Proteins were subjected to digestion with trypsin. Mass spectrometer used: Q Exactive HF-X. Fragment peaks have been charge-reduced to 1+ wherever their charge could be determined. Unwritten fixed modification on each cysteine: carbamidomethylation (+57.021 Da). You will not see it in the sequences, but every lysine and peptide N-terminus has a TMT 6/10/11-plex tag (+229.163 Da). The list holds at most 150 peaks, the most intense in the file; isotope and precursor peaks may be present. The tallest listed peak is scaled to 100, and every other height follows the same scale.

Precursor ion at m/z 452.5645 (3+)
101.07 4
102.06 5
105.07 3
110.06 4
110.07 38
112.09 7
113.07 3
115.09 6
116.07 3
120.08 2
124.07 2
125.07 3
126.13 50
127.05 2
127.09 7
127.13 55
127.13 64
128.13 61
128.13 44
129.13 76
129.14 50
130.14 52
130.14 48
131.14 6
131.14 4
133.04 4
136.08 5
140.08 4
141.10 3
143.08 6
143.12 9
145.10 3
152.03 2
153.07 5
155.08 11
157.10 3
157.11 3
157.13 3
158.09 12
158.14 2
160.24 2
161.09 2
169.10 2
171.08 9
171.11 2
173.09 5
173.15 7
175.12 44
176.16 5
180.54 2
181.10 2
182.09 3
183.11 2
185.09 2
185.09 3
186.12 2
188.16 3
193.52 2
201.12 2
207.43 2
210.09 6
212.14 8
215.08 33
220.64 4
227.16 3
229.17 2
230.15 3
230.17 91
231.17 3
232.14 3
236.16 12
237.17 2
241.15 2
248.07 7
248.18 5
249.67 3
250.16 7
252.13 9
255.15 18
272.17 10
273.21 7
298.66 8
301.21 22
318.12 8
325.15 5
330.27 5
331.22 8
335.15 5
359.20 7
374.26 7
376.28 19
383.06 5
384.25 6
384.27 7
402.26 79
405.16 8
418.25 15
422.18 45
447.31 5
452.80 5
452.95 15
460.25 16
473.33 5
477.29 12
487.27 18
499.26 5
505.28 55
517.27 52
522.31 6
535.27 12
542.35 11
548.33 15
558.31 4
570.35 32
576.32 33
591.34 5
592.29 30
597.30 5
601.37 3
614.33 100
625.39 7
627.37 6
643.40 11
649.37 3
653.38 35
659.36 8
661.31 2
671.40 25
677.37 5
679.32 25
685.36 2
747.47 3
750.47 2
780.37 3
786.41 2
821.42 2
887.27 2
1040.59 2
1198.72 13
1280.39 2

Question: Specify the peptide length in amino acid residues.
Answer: It contains 11 residues.

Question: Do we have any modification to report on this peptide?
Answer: The answer is no.

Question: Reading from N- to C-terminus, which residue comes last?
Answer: R = arginine.

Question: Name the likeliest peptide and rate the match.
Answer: TSSATSGLSCR 0.99

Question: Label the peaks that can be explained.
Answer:
| m/z | ion |
|---|---|
| 175.12 | y1 |
| 335.15 | y2 |
| 422.18 | y3 |
| 535.27 | y4 |
| 592.29 | y5 |
| 679.32 | y6 |
| 780.37 | y7 |
| 331.22 | b1 |
| 418.25 | b2 |
| 505.28 | b3 |
| 576.32 | b4 |
| 677.37 | b5 |
| 821.42 | b7 |
| 157.11 | y1-H2O |
| 158.09 | y1-NH3 |
| 318.12 | y2-NH3 |
| 405.16 | y3-NH3 |
| 661.31 | y6-H2O |
| 487.27 | b3-H2O |
| 558.31 | b4-H2O |
| 659.36 | b5-H2O |
| 477.29 | a3 |
| 548.33 | a4 |
| 649.37 | a5 |
| 112.09 | immonium R-NH3 |
| 133.04 | immonium C(cam) |
| 230.17 | tag ion |
| 126.13 | tag reporter |
| 127.13 | tag reporter |
| 127.13 | tag reporter |
| 128.13 | tag reporter |
| 128.13 | tag reporter |
| 129.13 | tag reporter |
| 129.14 | tag reporter |
| 130.14 | tag reporter |
| 130.14 | tag reporter |
| 131.14 | tag reporter |
| 131.14 | tag reporter |
| 231.17 | tag ion M+1 |

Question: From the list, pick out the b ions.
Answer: b1, b2, b3, b4, b5 and b7.

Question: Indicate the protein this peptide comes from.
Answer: Cilia- and flagella-associated protein 97 (CFAP97, Q9P2B7), residues 495 to 505.

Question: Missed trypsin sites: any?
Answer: None.

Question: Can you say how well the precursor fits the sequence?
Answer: Computed m/z 452.5644, giving +0.2 ppm error.